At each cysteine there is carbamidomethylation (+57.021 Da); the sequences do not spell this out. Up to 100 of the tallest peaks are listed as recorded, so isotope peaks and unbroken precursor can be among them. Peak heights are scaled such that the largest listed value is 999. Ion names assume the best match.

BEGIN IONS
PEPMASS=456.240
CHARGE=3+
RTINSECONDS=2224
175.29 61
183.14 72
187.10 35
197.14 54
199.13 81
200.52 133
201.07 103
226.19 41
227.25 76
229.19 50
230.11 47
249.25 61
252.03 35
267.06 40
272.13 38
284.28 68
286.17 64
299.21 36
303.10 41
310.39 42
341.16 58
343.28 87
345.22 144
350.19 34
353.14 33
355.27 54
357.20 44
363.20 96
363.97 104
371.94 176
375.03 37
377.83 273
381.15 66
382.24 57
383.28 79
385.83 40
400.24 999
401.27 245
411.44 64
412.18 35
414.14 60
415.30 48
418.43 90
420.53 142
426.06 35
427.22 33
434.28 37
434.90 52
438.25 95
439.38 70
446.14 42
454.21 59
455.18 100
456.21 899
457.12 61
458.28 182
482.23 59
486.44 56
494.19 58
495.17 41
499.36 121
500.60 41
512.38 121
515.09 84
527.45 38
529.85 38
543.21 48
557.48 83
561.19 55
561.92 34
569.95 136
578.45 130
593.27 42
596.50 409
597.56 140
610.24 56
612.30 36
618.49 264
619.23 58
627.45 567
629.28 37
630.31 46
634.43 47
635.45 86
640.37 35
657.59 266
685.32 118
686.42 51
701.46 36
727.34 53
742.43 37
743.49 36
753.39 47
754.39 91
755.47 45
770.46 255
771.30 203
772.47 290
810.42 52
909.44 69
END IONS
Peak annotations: 627.45 y(11)^2, 596.50 b(11)^2, 772.47 y(7), 377.83 y(7)-18^2, 618.49 y(11)-18^2, 458.28 y(4), 345.22 y(3), 569.95 y(10)^2, 512.38 y(9)^2, 685.32 y(6), 201.07 a(2), 343.28 y(6)^2, 557.48 y(5), 810.42 b(7), 686.42 y(6) isotope, 229.19 b(2)
Peptide candidates:
* LDDNHSQVLGLR [99%]
PTMs: none
Theoretical neutral mass: 1365.7001 Da
Cleavages seen: 9 of 11
Precursor neutral mass: 1365.698 Da

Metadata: The biological source of the sample is Mus musculus. The study asks which proteins the TP53 target E3 ubiquitin ligase RNF144B controls during suppression of transformation. Oncogene-expressing (E1A and HRas G12V) mouse embryonic fibroblasts carrying a control shRNA against Renilla luciferase or an shRNA against Rnf144b were compared by label-free steady-state proteomics in three biological replicates each. Experimental condition: material: oncogene-expressing (E1A, HRas G12V) mouse embryonic fibroblasts; genotype: Rnf144b knockdown (shRNA); medium: DMEM with 10% FBS. Digestion: trypsin. How were the spectra acquired? On Orbitrap Eclipse, using HCD. MS2 resolution: low (0.5 m/z tolerance).